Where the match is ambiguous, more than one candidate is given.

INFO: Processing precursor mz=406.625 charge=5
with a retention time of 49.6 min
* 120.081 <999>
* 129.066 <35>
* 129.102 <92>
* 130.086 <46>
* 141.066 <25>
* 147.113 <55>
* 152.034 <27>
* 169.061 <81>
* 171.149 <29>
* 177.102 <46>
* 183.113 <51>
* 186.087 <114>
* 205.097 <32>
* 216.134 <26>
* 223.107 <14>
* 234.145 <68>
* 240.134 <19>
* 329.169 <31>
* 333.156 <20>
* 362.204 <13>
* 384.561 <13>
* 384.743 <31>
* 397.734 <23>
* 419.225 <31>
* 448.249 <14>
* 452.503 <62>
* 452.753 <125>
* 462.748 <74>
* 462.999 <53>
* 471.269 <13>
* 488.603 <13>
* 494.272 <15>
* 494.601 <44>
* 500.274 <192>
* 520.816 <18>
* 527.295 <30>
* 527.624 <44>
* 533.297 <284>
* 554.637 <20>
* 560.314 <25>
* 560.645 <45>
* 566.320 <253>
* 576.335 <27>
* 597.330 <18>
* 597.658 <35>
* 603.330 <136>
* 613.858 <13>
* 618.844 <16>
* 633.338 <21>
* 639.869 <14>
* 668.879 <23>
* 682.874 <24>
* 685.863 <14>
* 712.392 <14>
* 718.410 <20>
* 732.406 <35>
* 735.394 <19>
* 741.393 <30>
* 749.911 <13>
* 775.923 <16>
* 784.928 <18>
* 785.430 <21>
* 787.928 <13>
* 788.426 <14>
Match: FGQVVSTRILRDTHGQSK
How sure: 99%
Could also be: none
Chemical formula: C87H145N29O27
Calculated monoisotopic mass: 2028.0865 Da
Bonds covered: 9 of 17
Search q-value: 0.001
Source protein: Protein alan shepard (LOC113498558, A0A7E5W1L4)
Protein positions: 279-296
Measured neutral mass: 2028.089 Da
What each peak is:
F immonium	120.081
y14^3+	533.297
y15^3+	566.320
y13^3+	500.274
int(GQ)	186.087
y1-H2O	129.102
y2	234.145
y1	147.113
a2	177.102
y1-NH3	130.086
b2	205.097
y4	419.225
y6^2+	329.169
y13-NH3^2+	741.393
y2-H2O	216.134
b3	333.156
y3	362.204
y13^2+	749.911

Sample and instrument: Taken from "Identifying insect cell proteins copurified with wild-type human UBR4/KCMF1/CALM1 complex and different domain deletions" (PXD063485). Organism(s): Trichoplusia ni. Recorded for this sample: strain: High Five cells; material: purified recombinant human UBR4/KCMF1/CALM1 complex with copurified insect proteins; extract: HisTrap affinity and size-exclusion purification. The enzyme used for digestion was trypsin. Run on Orbitrap Exploris 480, fragmented with HCD.